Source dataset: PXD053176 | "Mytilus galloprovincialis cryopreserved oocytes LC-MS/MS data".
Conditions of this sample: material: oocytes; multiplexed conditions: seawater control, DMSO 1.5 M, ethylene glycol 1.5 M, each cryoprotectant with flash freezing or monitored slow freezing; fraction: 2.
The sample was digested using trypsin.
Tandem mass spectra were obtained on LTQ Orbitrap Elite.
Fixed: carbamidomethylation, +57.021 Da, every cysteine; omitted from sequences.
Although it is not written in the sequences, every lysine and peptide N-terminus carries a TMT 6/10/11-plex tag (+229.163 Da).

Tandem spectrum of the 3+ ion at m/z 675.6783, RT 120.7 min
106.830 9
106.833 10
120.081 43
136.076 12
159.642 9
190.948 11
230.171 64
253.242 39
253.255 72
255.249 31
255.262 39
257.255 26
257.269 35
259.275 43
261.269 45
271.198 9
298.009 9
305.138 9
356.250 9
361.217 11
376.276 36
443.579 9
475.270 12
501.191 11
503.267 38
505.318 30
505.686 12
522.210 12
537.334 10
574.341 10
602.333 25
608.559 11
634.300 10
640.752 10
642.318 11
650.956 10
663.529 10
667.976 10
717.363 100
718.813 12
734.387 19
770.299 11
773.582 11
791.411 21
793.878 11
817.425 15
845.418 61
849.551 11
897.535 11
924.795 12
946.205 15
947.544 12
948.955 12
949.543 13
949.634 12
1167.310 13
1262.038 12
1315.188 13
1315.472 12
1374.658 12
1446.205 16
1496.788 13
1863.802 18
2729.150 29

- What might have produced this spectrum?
  GSEVDQIFEGNDEK, probability 0.99

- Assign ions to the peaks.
  F immonium (120.081); cleaved tag (230.171); y1 (376.276); a3 (475.270); b3 (503.267); y2 (505.318); a4 (574.341); b4 (602.333); b5 (717.363); y4 (734.387); y5 (791.411); a6 (817.425); b6 (845.418)

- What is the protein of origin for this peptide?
  SWI/SNF-related matrix-associated actin-dependent regulator of chromatin subfamily B member 1 (MGAL_10B002999, A0A8B6G1F3), residues 83 to 96; the same sequence is also encoded elsewhere (other genes: 2).

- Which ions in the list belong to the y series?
  y1, y2, y4 and y5.